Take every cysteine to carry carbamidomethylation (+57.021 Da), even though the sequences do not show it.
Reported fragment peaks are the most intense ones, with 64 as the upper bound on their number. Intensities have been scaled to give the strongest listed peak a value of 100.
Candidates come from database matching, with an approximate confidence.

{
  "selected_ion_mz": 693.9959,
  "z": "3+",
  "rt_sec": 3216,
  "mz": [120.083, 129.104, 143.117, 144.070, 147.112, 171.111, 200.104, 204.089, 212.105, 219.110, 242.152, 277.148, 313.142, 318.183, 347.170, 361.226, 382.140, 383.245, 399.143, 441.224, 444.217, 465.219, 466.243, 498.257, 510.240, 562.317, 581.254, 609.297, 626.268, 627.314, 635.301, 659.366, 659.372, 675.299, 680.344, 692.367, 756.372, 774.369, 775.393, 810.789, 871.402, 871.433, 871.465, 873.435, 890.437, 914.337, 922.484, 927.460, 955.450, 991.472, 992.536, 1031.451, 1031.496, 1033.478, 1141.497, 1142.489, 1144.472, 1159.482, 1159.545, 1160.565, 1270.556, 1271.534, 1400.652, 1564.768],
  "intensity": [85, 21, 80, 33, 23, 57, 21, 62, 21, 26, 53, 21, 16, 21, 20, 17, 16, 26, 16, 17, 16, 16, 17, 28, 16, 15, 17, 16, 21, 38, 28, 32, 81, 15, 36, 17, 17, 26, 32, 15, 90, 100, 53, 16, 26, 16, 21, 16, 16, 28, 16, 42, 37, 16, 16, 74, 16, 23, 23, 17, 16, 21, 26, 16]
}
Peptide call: VAFAQYLQQCPFEDHVK (confidence 99%)
Modified residues: only the fixed ones
Theoretical neutral mass: 2078.9884 Da
Mass error: -10.8 ppm
Share of listed intensity explained: 40%
Observed mass: 2078.966 Da
Order taken from the database: V1-A2, A4-Y6, L7-Q9, H15-V16
Fragment assignments: 120.08 [immonium F]; 143.12 [a2+]; 147.11 [y1+]; 171.11 [b2+]; 318.18 [b3+]; 347.17 [internal FAQ]; 383.25 [y3+]; 498.26 [y4+]; 609.30 [y5-H2O+]; 627.31 [y5+]; 680.34 [b6+]; 756.37 [y6-H2O+]; 774.37 [y6+]; 871.43 [y7+]; 955.45 [y15++]; 1031.45 [y8+]; 1141.50 [y9-H2O+]; 1142.49 [y9-NH3+]; 1270.56 [y10-NH3+]; 1400.65 [y11+]

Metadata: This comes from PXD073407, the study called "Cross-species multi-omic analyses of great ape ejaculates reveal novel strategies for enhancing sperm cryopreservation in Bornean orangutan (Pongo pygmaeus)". The study's record names Pan troglodytes and Pongo pygmaeus. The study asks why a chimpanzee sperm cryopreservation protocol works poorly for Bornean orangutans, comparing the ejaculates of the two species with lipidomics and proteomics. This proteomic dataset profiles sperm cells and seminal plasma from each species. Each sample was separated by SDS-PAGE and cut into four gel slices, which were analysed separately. Conditions of this sample: material: seminal plasma. Enzymatic digestion was performed using trypsin. Spectrometer: Orbitrap Fusion.